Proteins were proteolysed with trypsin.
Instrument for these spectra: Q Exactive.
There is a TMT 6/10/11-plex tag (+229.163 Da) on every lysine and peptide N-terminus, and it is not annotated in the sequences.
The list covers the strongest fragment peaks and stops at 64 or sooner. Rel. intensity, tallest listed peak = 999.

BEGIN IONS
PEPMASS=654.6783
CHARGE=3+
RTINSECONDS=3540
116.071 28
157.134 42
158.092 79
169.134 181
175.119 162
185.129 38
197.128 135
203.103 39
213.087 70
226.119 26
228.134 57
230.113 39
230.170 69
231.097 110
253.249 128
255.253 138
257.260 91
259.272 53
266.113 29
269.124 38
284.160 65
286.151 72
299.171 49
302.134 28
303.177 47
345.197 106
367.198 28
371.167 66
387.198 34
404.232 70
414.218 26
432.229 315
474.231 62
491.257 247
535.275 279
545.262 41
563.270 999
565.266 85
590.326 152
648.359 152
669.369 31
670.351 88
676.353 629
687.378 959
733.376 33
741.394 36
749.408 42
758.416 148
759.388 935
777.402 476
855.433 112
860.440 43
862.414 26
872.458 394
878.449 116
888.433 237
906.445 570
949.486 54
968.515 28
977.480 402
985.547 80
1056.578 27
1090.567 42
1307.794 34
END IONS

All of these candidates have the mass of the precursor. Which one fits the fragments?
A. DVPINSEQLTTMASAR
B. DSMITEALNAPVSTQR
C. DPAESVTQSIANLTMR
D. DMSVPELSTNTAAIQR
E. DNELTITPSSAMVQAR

Result: B, DSMITEALNAPVSTQR.

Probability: 99%
Fragment ions: b3+ (563.270) | y6+ (687.378) | b5-H2O+ (759.388) | b4+ (676.353) | b6+ (906.445) | b5+ (777.402) | b7+ (977.480) | y8+ (872.458) | b2+ (432.229) | a3+ (535.275) | y4+ (491.257) | b6-H2O+ (888.433) | int. PV-CO (169.134) | y1+ (175.119) | a4+ (648.359) | y5+ (590.326) | y7+ (758.416) | int. PV (197.128) | a6+ (878.449) | y8-NH3+ (855.433) | int. TE (231.097) | b1+ (345.197) | y6-NH3+ (670.351) | y9+ (985.547) | y1-NH3+ (158.092) | y2-NH3+ (286.151) | int. TE-H2O (213.087) | tag ion (230.170) | int. PVS (284.160) | y4-NH3+ (474.231) | int. LN (228.134) | a7+ (949.486) | int. ALN (299.171) | y2+ (303.177) | int. AL-CO (157.134) | b8+ (1090.567) | a5+ (749.408) | b3-H2O+ (545.262) | int. TQ (230.113) | int. TE-CO (203.103) | int. AL (185.129) | y7-NH3+ (741.394) | y3-NH3+ (387.198) | y6-H2O+ (669.369) | int. TEA (302.134) | y9-NH3+ (968.515) | y10+ (1056.578) | b2-H2O+ (414.218)